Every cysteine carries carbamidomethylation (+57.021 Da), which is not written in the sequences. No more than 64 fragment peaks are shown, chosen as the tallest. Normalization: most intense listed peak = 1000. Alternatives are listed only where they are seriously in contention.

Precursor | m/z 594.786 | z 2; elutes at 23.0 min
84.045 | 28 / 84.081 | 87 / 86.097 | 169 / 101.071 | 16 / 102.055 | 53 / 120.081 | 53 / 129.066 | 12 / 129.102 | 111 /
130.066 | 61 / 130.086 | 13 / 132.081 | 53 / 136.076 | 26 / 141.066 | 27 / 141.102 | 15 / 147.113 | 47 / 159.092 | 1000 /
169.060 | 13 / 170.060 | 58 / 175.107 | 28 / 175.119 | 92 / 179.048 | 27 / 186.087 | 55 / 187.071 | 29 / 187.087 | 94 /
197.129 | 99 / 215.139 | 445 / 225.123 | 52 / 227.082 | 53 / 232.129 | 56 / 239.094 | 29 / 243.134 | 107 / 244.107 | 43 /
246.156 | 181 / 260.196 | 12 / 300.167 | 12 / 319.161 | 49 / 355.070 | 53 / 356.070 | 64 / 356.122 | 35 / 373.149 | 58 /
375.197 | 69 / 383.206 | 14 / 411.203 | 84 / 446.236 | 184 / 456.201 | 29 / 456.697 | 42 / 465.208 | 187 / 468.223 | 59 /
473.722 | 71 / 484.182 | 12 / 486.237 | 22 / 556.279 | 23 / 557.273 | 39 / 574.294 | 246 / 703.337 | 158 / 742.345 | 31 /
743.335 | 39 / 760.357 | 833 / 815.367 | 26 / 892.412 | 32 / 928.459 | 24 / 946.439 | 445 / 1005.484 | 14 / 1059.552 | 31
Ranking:
  ELWGEQAEAR: 99%
Modifications: none
Monoisotopic mass: 1187.5571 Da
Matched intensity: 77%
Cleavages seen: 8 of 9
Protein match: Golgin subfamily A member 2 (GOLGA2, Q08379)
Location: 512-521
Precursor neutral mass: 1187.557 Da
Peak labels: 84.045: imm(E-H2O), 86.097: imm(L/I), 101.071: imm(Q), 102.055: a1, 159.092: imm(W), 169.060: internal GE-H2O, 175.119: y1, 187.071: internal GE, 215.139: a2, 225.123: b2-H2O, 243.134: b2, 244.107: internal WG, 246.156: y2, 373.149: internal WGE, 375.197: y3, 411.203: b3-H2O, 446.236: y4, 465.208: y8-NH3++, 468.223: b4-H2O, 473.722: y8++, 486.237: b4, 556.279: y5-H2O, 557.273: y5-NH3, 574.294: y5, 703.337: y6, 742.345: y7-H2O, 743.335: b6, 760.357: y7, 946.439: y8

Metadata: The sample was obtained from Homo sapiens. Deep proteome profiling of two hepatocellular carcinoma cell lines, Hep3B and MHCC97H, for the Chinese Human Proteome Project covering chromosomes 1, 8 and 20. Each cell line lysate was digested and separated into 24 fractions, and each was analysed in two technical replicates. Sample conditions: run type: fraction series; strain: Hep3B; material: cells; health: hepatocellular carcinoma; method: Q Exactive, data-dependent LC-MS/MS; fraction: fraction 18. Acquired with HCD fragmentation.